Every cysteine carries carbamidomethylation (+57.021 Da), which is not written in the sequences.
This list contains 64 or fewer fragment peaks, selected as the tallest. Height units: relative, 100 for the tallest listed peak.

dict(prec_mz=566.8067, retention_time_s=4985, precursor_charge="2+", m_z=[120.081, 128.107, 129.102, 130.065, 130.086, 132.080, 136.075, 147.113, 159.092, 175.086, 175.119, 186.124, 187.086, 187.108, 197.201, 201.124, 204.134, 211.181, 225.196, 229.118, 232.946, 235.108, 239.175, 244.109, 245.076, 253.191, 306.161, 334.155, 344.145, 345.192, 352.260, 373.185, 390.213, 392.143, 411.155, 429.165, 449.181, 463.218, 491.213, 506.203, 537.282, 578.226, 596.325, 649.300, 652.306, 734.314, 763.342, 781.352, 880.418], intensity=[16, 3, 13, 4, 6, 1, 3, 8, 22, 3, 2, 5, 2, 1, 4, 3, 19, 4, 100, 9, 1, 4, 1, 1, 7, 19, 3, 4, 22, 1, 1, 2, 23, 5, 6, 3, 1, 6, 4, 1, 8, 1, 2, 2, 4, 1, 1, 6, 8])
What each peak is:
225.196 → a2
390.213 → y3
344.145 → internal-VED
159.092 → immonium W
204.134 → y2
253.191 → b2
120.081 → immonium F
129.102 → y1-H2O
229.118 → internal-VE
880.418 → y7
537.282 → y4
147.113 → y1
245.076 → internal-ED
130.086 → y1-NH3
781.352 → y6
392.143 → internal-EDF
186.124 → y2-H2O
652.306 → y5
491.213 → internal-VEDF
334.155 → internal-FW
201.124 → internal-VE-CO
306.161 → internal-FW-CO
373.185 → y3-NH3
596.325 → b5
187.108 → y2-NH3
449.181 → internal-DFW
578.226 → internal-EDFW
352.260 → b3
506.203 → internal-DFWG
244.109 → internal-WG
763.342 → y6-H2O
Peptide call: [+26.0157]-LIVEDFWGK (fairly high)
Backbone bonds with an ion: 7 of 8; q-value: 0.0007; Protein: Flagellar filament outer layer protein FlaA, putative (TDE_1409, Q73MU8); Location: 147-155; Measured neutral mass: 1131.599 Da; Order not fixed by the main ion series: L1-I2

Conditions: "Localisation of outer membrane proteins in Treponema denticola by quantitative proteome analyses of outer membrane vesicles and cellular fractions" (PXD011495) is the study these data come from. The biological source of the sample is Treponema denticola ATCC 35405. Conditions of this sample: strain: ATCC 35405. Digestion protease: trypsin. Measurements were performed with Q Exactive as the instrument.